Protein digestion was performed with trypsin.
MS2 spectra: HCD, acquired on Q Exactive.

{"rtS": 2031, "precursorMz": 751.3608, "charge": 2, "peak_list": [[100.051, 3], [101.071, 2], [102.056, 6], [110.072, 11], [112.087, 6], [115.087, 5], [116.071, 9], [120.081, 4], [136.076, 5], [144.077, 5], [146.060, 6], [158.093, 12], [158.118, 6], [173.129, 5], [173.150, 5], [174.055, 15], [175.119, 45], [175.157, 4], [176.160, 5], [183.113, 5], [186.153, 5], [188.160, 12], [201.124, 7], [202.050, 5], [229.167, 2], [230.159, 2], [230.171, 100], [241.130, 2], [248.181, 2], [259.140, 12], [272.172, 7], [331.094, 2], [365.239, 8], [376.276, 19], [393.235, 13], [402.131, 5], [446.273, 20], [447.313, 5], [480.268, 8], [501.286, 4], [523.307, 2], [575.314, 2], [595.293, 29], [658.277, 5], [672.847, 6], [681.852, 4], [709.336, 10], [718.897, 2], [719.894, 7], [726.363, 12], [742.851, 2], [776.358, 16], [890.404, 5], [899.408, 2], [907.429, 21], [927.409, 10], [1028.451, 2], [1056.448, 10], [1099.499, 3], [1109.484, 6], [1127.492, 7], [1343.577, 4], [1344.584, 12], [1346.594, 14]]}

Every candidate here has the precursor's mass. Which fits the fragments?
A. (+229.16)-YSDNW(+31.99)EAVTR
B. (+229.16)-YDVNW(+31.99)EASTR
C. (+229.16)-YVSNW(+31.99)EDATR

Best fit: A
Tally of matched b and y ions: 12 for A, 3 for B and 3 for C.

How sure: fairly confident, 90%
Marked peaks:
- imm. E, 102.056
- imm. R-NH3, 112.087
- imm. Y, 136.076
- y1-NH3, 158.093
- internal VT-CO, 173.129
- y1, 175.119
- internal VT-H2O, 183.113
- internal VT, 201.124
- whole tag, 230.171
- y2-NH3, 259.140
- a1, 365.239
- b1, 393.235
- y4, 446.273
- b2, 480.268
- y5, 575.314
- b3, 595.293
- b4, 709.336
- prec-NH3^2, 742.851
- y6-NH3, 776.358
- y7-NH3, 890.404
- a5, 899.408
- y7, 907.429
- b5, 927.409
- a6, 1028.451
- b6, 1056.448
- a7, 1099.499
- y9, 1109.484
- b7, 1127.492